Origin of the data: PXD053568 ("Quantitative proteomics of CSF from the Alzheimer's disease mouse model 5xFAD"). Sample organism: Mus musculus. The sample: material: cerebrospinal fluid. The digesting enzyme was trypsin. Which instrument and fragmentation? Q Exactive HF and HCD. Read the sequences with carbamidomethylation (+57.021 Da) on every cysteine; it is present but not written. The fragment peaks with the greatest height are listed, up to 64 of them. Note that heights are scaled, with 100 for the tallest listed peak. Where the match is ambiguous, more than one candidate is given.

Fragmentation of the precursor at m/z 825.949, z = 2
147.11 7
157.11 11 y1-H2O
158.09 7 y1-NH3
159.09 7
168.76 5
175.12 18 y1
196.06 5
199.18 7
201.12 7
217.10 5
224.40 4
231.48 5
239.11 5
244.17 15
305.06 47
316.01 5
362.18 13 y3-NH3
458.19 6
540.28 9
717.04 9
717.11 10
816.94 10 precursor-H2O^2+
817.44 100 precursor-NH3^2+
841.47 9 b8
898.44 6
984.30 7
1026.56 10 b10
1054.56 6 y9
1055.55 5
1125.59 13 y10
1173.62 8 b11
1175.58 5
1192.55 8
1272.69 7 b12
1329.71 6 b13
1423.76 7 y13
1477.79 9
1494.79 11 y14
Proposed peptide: RAAQVAMIANFVGFR, near certain, 99%
Modified residues: none
Calculated monoisotopic mass: 1649.8824 Da
Explained intensity: 55%
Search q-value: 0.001
Species: Mus musculus
Measured neutral mass: 1649.883 Da
Stretches of unproven order: A3-V5, M7-I8, A9-N10